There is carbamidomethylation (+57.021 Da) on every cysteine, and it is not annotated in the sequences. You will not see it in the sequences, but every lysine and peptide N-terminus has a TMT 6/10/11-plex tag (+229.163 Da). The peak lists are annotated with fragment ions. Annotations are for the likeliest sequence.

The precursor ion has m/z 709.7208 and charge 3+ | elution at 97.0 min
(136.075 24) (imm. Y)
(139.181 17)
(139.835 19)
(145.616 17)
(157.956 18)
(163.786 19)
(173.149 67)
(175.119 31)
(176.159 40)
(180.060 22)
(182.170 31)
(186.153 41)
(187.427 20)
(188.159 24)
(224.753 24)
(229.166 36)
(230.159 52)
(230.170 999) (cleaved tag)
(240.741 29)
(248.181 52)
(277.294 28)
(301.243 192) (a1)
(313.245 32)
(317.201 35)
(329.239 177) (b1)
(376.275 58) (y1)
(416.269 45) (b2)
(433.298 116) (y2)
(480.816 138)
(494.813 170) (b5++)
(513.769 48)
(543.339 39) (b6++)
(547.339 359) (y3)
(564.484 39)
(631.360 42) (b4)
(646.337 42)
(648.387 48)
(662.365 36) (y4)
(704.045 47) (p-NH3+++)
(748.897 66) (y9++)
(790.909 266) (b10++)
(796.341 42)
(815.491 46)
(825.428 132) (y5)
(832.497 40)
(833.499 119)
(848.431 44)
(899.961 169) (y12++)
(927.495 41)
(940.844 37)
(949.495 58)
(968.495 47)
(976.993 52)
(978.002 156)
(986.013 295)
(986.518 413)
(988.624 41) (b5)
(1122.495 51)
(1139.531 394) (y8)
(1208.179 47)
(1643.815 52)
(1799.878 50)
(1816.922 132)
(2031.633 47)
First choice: VSQSKPGCYDNGK
Assignment confidence: 99%
PTMs: only the fixed ones; Elemental formula: C83[13C]12H154N21[15N]3O28S; Calculated mass: 2126.1399 Da; Mass error: +0.3 ppm; Intensity explained: 55%; Cleavages seen: 10 of 12; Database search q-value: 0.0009; Protein's organism: Homo sapiens; Neutral mass: 2126.141 Da; Order not shown by the fragments: Q3-S4, G7-C8

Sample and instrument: The analysed material came from Homo sapiens. Experimental condition: material: lung tissue; clinical group: never-smoker lung adenocarcinoma without EGFR or ALK alteration; extract: tryptic peptides, high-pH reversed-phase fraction, global proteome; fraction: 8. Proteins were proteolysed with trypsin. Fragmentation was carried out by HCD, with Q Exactive as the instrument.